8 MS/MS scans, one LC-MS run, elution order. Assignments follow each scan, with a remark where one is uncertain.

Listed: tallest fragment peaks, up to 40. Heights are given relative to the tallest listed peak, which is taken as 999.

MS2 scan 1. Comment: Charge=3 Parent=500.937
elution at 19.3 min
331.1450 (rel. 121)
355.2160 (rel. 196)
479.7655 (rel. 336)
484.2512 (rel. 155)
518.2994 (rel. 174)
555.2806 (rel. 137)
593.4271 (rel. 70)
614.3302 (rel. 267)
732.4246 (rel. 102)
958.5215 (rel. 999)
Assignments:
| m/z | ion |
|---|---|
| 518.2994 | y4 |
| 732.4246 | y6 +TI |
| 958.5215 | y8 +PE |
| 479.7655 | y8++ |
Plausible peptides:
* IASGDVPETIEGK(+57.02)K (very low)
* IASGDVPETIE(+57.02)GKK (very low)
Same sequence; the site is what is uncertain.

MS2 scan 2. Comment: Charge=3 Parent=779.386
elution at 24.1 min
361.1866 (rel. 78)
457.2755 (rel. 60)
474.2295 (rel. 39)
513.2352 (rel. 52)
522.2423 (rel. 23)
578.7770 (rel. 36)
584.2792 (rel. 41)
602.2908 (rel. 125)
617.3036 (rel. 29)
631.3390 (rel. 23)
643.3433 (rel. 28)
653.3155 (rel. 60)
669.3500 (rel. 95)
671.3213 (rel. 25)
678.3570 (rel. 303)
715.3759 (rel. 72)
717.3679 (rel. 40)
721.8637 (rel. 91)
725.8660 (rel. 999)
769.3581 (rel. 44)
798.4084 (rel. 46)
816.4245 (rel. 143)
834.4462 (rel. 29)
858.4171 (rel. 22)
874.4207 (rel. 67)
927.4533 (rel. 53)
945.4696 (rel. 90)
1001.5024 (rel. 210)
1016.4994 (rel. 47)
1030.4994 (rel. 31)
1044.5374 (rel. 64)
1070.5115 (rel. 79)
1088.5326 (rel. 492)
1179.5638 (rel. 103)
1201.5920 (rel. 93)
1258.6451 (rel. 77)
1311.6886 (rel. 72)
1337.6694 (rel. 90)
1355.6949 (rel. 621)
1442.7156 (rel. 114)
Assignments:
| m/z | ion |
|---|---|
| 631.3390 | y5 |
| 874.4207 | y7 +NE |
| 945.4696 | y8 +A |
| 1016.4994 | y9 +A |
| 1179.5638 | y10 +Y |
| 522.2423 | b9++ |
| 578.7770 | b10++ +I |
| 1030.4994 | b18++ |
| 927.4533 | y8-H2O |
| 769.3581 | b7-NH3 |
| 513.2352 | b9-H2O++ |
Plausible peptides:
* QNQKDTAEQIYAANENLQEK at M+1 (fairly high)

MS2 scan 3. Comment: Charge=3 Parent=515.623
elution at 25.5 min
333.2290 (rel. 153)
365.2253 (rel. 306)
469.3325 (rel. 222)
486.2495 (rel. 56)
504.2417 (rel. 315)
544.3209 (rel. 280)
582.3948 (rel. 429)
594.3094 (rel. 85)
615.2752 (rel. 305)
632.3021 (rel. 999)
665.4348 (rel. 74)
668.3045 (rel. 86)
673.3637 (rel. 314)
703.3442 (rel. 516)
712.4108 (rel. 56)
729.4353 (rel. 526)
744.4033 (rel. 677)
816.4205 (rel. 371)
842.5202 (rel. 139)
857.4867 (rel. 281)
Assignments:
| m/z | ion |
|---|---|
| 504.2417 | y4 |
| 632.3021 | y5 +Q |
| 703.3442 | y6 +A |
| 816.4205 | y7 +L |
| 582.3948 | b5 |
| 729.4353 | b6 +M(+15.99) |
| 365.2253 | b6++ |
| 842.5202 | b7 +L |
| 615.2752 | y5-NH3 |
| 665.4348 | b6-CH4SO |
| 712.4108 | b6-NH3 |
Plausible peptides:
* AIK(+57.02)VIM(+15.99)LAQEEAR (very low)
* (+57.02)-AIKVIM(+15.99)LAQEEAR (very low)
Same sequence; the site is what is uncertain.

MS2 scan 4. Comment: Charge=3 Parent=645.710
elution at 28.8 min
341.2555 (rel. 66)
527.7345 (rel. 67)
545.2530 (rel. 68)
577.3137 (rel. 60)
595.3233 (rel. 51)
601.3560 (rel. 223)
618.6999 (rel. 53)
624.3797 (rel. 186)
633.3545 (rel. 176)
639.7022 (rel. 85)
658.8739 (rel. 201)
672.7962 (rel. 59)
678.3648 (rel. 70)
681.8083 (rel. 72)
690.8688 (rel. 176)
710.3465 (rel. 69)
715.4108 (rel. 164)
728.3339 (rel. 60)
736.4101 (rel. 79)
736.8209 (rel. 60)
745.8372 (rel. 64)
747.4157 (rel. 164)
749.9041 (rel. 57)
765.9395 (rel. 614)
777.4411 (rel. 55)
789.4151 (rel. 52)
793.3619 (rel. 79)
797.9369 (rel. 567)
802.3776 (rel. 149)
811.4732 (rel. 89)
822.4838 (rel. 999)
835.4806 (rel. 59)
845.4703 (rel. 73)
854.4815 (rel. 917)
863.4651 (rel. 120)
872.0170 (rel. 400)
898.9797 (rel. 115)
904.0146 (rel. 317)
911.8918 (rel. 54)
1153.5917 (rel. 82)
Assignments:
| m/z | ion |
|---|---|
| 633.3545 | y11++ |
| 690.8688 | y12++ +D |
| 747.4157 | y13++ +L |
| 797.9369 | y14++ +T |
| 854.4815 | y15++ +I |
| 904.0146 | y16++ +V |
| 341.2555 | b3 +KVI |
| 678.3648 | y6-NH3 |
| 789.4151 | y14-NH3++ |
| 845.4703 | y15-H2O++ |
| 639.7022 | parent-H2O+++ |
Plausible peptides:
* KVITLDM(+57.02)GLLVAGTKYR (very low)
* KVITLDMGLLVAGTK(+57.02)YR (very low)
Same sequence; the site is what is uncertain.

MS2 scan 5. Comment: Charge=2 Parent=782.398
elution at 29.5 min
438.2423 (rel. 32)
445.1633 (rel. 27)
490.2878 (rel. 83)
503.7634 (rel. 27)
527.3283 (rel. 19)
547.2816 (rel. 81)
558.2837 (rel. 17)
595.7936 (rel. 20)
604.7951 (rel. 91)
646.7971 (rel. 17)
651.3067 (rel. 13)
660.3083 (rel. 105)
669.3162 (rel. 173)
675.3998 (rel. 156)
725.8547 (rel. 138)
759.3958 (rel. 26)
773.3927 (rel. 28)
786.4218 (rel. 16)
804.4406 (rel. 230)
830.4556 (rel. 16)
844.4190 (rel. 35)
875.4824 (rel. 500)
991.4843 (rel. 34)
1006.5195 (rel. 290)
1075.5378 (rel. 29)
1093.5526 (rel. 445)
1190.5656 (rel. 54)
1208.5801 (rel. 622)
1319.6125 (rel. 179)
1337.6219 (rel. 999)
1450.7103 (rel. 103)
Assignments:
| m/z | ion |
|---|---|
| 490.2878 | y4 |
| 675.3998 | y5 +K(+57.02) |
| 804.4406 | y6 +E |
| 875.4824 | y7 +A |
| 438.2423 | y7++ |
| 1006.5195 | y8 +M |
| 503.7634 | y8++ |
| 1093.5526 | y9 +S |
| 547.2816 | y9++ |
| 1208.5801 | y10 +D |
| 604.7951 | y10++ |
| 1337.6219 | y11 +E |
| 669.3162 | y11++ |
| 1450.7103 | y12 +L |
| 725.8547 | y12++ |
| 558.2837 | b5 |
| 1075.5378 | y9-H2O |
| 1190.5656 | y10-H2O |
| 595.7936 | y10-H2O++ |
| 1319.6125 | y11-H2O |
| 660.3083 | y11-H2O++ |
| 651.3067 | b11-NH3++ |
| 773.3927 | parent-H2O++ |
Plausible peptides:
* LLEDSMAEK(+57.02)MLAR (medium)

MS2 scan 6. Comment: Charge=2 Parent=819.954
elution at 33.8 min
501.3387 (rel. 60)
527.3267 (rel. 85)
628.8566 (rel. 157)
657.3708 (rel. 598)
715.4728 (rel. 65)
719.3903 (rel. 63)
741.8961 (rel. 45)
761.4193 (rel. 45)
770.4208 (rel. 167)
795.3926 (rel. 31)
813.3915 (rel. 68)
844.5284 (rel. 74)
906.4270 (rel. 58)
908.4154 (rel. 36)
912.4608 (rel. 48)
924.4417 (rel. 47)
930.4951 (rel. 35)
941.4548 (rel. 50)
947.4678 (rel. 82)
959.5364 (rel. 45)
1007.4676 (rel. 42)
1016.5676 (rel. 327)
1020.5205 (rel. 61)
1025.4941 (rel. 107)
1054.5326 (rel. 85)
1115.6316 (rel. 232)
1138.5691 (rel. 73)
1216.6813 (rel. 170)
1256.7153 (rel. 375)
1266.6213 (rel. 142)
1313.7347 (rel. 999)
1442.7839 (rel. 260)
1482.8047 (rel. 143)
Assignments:
| m/z | ion |
|---|---|
| 501.3387 | y4 |
| 715.4728 | y6 +TI |
| 844.5284 | y7 +E |
| 1016.5676 | y8 +D(+57.02) |
| 1115.6316 | y9 +V |
| 1216.6813 | y10 +T |
| 1313.7347 | y11 +P |
| 657.3708 | y11++ |
| 1442.7839 | y12 +E |
| 770.4208 | y13++ +P |
| 795.3926 | b7 |
| 924.4417 | b8 +E |
| 1025.4941 | b9 +T |
| 1138.5691 | b10 +I |
| 1266.6213 | b11 +Q |
| 761.4193 | y13-H2O++ |
| 906.4270 | b8-H2O |
| 1007.4676 | b9-H2O |
Plausible peptides:
* VPEPTVD(+57.02)ETIQILK (medium)

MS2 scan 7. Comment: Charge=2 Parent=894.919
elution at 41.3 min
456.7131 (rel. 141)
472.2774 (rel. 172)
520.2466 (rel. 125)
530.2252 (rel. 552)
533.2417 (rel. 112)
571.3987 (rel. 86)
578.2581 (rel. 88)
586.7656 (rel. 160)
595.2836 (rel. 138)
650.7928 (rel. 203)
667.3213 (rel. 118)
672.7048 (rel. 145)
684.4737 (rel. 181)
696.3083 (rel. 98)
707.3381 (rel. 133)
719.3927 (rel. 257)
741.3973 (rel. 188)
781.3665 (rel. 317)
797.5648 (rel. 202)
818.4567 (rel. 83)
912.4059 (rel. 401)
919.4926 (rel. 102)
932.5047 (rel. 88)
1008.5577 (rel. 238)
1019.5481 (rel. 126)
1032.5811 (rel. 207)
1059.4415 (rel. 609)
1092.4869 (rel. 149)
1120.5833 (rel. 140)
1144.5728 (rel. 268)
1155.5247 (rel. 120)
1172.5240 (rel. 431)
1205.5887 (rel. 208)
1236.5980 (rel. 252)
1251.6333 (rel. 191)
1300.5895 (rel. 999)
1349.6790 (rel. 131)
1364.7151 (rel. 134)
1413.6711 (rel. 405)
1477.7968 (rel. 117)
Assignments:
| m/z | ion |
|---|---|
| 520.2466 | b5 |
| 667.3213 | b6 +F |
| 781.3665 | b7 +N |
| 912.4059 | b8 +M |
| 1059.4415 | b9 +M(+15.99) |
| 530.2252 | b9++ |
| 1172.5240 | b10 +L |
| 586.7656 | b10++ |
| 1300.5895 | b11 +Q |
| 650.7928 | b11++ |
| 1413.6711 | b12 +I |
| 707.3381 | b12++ |
| 1205.5887 | y10-CH4SO |
| 578.2581 | b10-NH3++ |
| 1349.6790 | b12-CH4SO |
Plausible peptides:
* AHPDVFNMM(+15.99)LQILED (high)

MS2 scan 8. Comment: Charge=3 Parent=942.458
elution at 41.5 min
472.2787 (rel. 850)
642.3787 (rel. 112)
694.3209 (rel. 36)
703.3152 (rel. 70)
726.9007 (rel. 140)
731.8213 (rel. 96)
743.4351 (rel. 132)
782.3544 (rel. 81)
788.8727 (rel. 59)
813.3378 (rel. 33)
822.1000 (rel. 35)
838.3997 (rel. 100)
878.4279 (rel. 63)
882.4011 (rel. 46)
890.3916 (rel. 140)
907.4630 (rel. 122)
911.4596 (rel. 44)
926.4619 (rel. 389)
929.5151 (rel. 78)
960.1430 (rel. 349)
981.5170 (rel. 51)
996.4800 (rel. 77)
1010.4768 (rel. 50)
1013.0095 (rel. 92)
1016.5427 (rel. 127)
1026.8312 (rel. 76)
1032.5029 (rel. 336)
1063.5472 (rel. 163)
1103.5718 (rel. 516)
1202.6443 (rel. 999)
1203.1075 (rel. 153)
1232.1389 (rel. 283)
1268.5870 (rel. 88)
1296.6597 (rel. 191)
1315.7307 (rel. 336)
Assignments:
| m/z | ion |
|---|---|
| 472.2787 | y4 |
| 642.3787 | y6 +GI |
| 743.4351 | y7 +T |
| 929.5151 | y8 +W |
| 1016.5427 | y9 +S |
| 1103.5718 | y10 +S |
| 1202.6443 | y11 +V |
| 1315.7307 | y12 +I |
| 726.9007 | y13++ +H |
| 1013.0095 | y18++ |
| 1063.5472 | y19++ +T |
Plausible peptides:
* GEEGPMVTESDIQHIVSSWTGIPVEK (fairly high)

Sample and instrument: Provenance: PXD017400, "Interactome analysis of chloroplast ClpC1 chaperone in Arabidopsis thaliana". This one is from Arabidopsis thaliana. In vivo substrate trapping of the chloroplast chaperone CLPC1 in Arabidopsis thaliana. Rosette leaf extracts from plants expressing STREPII-tagged CLPC1 wild type or a Walker B trap mutant were affinity purified and analysed by gel-slice LC-MS/MS to find enriched interactors. Cleavage enzyme: trypsin. Which instrument? Q Exactive.